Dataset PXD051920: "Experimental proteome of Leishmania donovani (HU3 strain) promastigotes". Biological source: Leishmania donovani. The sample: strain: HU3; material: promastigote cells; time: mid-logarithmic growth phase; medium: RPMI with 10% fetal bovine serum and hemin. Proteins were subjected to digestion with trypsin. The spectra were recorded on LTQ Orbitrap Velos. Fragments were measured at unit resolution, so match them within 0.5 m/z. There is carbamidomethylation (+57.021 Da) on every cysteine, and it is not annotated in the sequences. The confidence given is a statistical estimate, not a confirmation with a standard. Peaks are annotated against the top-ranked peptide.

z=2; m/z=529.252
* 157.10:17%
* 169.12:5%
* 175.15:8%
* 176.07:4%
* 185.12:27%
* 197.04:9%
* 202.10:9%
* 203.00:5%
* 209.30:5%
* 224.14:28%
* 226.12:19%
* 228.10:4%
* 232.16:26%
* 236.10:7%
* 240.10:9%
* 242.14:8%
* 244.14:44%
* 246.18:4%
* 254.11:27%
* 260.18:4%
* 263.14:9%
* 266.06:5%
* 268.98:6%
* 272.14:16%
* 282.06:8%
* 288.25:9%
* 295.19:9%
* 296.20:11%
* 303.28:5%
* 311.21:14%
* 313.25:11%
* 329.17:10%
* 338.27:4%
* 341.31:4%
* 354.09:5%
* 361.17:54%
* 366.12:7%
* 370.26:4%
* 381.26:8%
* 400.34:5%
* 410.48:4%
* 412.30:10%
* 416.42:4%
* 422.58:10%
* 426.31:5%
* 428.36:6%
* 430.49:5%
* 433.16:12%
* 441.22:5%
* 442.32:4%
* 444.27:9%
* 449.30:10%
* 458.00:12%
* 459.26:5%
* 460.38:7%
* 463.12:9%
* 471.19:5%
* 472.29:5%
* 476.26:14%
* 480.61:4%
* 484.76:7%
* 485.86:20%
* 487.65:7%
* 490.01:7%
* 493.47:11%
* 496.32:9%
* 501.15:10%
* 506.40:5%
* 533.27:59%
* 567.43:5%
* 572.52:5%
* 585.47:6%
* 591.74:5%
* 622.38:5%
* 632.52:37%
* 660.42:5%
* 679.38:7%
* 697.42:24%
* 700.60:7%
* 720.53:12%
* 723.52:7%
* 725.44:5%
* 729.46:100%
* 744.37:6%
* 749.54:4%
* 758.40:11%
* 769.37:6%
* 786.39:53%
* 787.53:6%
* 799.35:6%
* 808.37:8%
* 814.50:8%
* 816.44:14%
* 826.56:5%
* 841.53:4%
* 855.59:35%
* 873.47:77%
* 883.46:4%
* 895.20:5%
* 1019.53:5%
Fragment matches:
a2 or y1-18	157.10
y1	175.15
b2	185.12
y2	232.16
a3	244.14
b3-18	254.11
b3	272.14
b4-18	311.21
b4	329.17
y3	361.17
b5	426.31
y4-17	459.26
y4	476.26
y10(2+)	485.86
y5	533.27
y6	632.52
b8-18	679.38
b8	697.42
y7	729.46
y8-17	769.37
y8	786.39
y8 iso1	787.53
b9-18	808.37
y9	873.47
b10	883.46
Possible identities:
1. SPSGPVGDEGR (confidence 99%)
Mods: none | Chemical formula: C42H68N14O18 | Monoisotopic mass: 1056.4836 Da | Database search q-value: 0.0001 | Protein: Hypoxanthine-guanine phosphoribosyltransferase (P43152) | Organism: Leishmania donovani | Observed mass: 1056.489 Da | Residues whose order the peaks leave open: none